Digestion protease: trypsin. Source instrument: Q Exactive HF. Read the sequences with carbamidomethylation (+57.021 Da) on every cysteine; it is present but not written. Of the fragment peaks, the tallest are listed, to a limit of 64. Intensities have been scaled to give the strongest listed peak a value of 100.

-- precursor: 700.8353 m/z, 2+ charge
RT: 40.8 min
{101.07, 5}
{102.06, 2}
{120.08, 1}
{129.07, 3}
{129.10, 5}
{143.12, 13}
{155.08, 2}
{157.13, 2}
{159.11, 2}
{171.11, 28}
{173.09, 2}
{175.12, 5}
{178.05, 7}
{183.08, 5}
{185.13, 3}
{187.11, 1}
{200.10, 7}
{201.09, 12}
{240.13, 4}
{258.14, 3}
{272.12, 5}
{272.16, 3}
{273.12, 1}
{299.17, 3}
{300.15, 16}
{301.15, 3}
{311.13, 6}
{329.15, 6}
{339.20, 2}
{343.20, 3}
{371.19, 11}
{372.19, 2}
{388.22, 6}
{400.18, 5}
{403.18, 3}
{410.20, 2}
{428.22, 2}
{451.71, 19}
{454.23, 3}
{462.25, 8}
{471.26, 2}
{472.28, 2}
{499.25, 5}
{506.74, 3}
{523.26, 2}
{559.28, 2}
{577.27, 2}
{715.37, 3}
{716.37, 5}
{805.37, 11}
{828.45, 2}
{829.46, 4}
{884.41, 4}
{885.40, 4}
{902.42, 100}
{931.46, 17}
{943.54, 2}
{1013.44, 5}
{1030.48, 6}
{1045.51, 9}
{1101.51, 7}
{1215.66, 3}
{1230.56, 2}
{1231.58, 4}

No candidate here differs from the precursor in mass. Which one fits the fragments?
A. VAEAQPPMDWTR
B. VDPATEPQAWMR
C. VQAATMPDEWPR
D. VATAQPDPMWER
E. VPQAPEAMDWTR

The answer is VAEAQPPMDWTR, option A. How many b and y ions does each candidate match? 14 for A, 1 for B, 3 for C, 6 for D and 3 for E.

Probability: 0.99
Marked peaks:
175.12	y1
462.25	y3
577.27	y4
805.37	y6
403.18	y6 2+
902.42	y7
451.71	y7 2+
1030.48	y8
1101.51	y9
1230.56	y10
171.11	b2
300.15	b3
371.19	b4
499.25	b5
884.41	y7-H2O
885.40	y7-NH3
1013.44	y8-NH3
506.74	y8-H2O 2+
143.12	a2
272.16	a3
471.26	a5
173.09	int(AE-CO)
183.08	int(AE-H2O)
200.10	int(AQ)
201.09	int(AE)
272.12	int(AEA)
311.13	int(EAQ-H2O)
329.15	int(EAQ)
101.07	Q immonium
102.06	E immonium